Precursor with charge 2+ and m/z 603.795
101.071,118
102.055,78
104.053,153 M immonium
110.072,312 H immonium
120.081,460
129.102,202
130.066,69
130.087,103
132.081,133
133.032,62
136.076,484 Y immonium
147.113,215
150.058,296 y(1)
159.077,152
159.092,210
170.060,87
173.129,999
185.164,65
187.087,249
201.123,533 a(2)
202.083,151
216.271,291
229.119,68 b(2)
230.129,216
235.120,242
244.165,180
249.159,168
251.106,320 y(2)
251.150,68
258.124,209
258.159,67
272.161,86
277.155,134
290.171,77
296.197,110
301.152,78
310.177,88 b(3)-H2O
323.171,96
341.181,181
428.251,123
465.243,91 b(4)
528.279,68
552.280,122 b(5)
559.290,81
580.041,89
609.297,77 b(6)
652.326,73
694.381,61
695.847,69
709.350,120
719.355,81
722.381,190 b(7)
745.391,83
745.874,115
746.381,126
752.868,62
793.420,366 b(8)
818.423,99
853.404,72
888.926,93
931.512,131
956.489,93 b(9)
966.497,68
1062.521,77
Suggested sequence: DIVHSGLAYTM
Chance of being right: 0.99
Chemical formula: C53H83N13O17S
Calculated monoisotopic mass: 1205.5751 Da
Intensity explained: 31%
Backbone bonds with an ion: 8 of 10
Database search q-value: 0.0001
Organism: Mus musculus
Observed mass: 1205.575 Da

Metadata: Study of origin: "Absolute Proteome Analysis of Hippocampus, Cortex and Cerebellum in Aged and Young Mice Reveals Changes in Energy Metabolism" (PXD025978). Sample organism: Mus musculus. Sample conditions: strain: C57BL/10J; extract: SDS lysate, MED FASP LysC and trypsin digest. Protein cleavage by trypsin. Setup: Q Exactive HF, HCD.